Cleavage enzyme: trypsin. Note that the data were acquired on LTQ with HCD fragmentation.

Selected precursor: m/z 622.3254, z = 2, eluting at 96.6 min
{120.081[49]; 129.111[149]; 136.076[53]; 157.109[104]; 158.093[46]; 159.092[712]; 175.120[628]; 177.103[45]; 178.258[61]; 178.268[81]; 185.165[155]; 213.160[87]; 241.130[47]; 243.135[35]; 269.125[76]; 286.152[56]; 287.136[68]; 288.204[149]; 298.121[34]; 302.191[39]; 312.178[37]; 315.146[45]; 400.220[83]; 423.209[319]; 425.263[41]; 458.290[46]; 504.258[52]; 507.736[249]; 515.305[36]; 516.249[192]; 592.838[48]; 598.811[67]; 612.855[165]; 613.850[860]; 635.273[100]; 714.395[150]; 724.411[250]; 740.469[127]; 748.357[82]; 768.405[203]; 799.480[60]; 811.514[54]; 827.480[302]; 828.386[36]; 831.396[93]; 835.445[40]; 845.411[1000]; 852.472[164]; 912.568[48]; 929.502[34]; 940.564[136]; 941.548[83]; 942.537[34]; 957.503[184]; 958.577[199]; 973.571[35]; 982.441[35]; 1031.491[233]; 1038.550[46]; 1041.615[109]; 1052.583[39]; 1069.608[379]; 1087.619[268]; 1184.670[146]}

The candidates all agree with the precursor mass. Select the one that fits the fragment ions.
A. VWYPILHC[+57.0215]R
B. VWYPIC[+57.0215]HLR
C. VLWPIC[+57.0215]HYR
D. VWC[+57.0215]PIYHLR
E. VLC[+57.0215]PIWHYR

C
Number of matched b and y ions: 2 for A, 4 for B, 8 for C, 4 for D and 4 for E.

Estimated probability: 99%
Labelled peaks:
  136.08 Y immonium
  157.11 y1-H2O+
  158.09 y1-NH3+
  159.09 W immonium
  175.12 y1+
  185.17 a2+
  213.16 b2+
  423.21 y6++
  507.74 y7-NH3++
  516.25 y7++
  635.27 y4+
  748.36 y5+
  828.39 y6-NH3+
  845.41 y6+
  1031.49 y7+
Likely also present: REFAPLIIER, charge 2, m/z 622.36; its peaks: b2+ 286.15, b4+ 504.26, b6+ 714.40, y6+ 740.47, b7+ 827.48, b8+ 940.56, y8+ 958.58, b9+ 1069.61, y9+ 1087.62